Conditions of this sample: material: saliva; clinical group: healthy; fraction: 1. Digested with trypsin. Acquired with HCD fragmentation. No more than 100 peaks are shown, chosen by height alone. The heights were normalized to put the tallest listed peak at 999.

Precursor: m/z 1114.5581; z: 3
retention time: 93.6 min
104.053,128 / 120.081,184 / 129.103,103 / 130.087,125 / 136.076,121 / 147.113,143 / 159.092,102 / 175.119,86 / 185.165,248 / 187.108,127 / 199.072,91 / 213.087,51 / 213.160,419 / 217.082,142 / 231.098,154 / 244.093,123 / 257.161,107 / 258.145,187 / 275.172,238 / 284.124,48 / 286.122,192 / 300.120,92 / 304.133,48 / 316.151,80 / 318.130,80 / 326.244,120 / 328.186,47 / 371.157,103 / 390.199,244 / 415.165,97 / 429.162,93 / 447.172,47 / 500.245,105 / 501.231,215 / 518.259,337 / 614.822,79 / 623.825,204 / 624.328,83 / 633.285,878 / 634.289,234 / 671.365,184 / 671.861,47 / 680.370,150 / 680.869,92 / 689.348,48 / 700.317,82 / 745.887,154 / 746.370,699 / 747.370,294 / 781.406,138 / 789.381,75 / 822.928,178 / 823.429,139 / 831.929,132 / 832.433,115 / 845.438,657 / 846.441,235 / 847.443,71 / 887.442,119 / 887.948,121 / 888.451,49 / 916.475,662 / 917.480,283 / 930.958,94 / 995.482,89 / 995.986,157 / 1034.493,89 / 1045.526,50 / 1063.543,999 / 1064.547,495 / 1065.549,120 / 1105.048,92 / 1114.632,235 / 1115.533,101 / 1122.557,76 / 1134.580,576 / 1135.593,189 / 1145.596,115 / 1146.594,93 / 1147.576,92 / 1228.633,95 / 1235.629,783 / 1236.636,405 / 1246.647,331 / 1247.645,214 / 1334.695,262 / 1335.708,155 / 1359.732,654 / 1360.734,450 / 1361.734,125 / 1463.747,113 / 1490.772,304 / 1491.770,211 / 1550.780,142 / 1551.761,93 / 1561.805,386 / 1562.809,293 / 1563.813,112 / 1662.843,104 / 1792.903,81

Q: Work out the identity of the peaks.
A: 147.113 -> y1 +K, 275.172 -> y2 +Q, 390.199 -> y3 +D, 518.259 -> y4 +Q, 633.285 -> y5 +D, 746.370 -> y6 +L, 845.438 -> y7 +V, 916.475 -> y8 +A, 1063.543 -> y9 +F, 1134.580 -> y10 +A, 1235.629 -> y11 +T, 1334.695 -> y12 +V, 1463.747 -> y13 +E, 1550.780 -> y14 +S, 213.160 -> b2 +IV, 326.244 -> b3 +I, 1145.596 -> b10, 1246.647 -> b11 +T, 623.825 -> b11^2, 1359.732 -> b12 +I, 680.370 -> b12^2, 1490.772 -> b13 +M, 745.887 -> b13^2, 1561.805 -> b14 +A, 781.406 -> b14^2, 1662.843 -> b15 +T, 831.929 -> b15^2, 129.103 -> y1-H2O, 130.087 -> y1-NH3, 257.161 -> y2-H2O, 258.145 -> y2-NH3, 500.245 -> y4-H2O, 501.231 -> y4-NH3, 1045.526 -> y9-H2O, 1228.633 -> b11-H2O, 614.822 -> b11-H2O^2, 671.365 -> b12-H2O^2, 822.928 -> b15-H2O^2, 887.442 -> b16-H2O^2, 930.958 -> b17-H2O^2, 995.482 -> b18-H2O^2, 185.165 -> a2, 199.072 -> int DT-H2O, 213.087 -> int TE-H2O, 217.082 -> int DT, 231.098 -> int TE, 244.093 -> int DQ, 286.122 -> int MAT-H2O, 300.120 -> int TES-H2O, 304.133 -> int MAT, 316.151 -> int SEV, 318.130 -> int TES, 328.186 -> int VLD, 447.172 -> int TESE, 104.053 -> imm(M), 120.081 -> imm(F), 624.328 -> b11^2 13C, 634.289 -> y5 13C, 671.861 -> b12-H2O^2 13C, 680.869 -> b12^2 13C, 747.370 -> y6 13C, 823.429 -> b15-H2O^2 13C, 832.433 -> b15^2 13C, 846.441 -> y7 13C, 847.443 -> y7 13C2, 887.948 -> b16-H2O^2 13C, 888.451 -> b16-H2O^2 13C2, 917.480 -> y8 13C, 995.986 -> b18-H2O^2 13C, 1064.547 -> y9 13C, 1065.549 -> y9 13C2, 1135.593 -> y10 13C, 1146.594 -> b10 13C, 1236.636 -> y11 13C, 1247.645 -> b11 13C, 1335.708 -> y12 13C, 1360.734 -> b12 13C, 1361.734 -> b12 13C2, 1491.770 -> b13 13C, 1562.809 -> b14 13C, 1563.813 -> b14 13C2

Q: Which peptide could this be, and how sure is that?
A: IVIFTQGRDDTIMATESEVTAFAVLDQDQK (high, 99%)

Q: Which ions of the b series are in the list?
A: b2, b3, b10, b11, b12, b13, b14 and b15.

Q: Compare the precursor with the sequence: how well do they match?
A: The calculated m/z comes out at 1114.5572, for an error of +0.8 ppm.

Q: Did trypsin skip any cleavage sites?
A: 1 in total, after R8.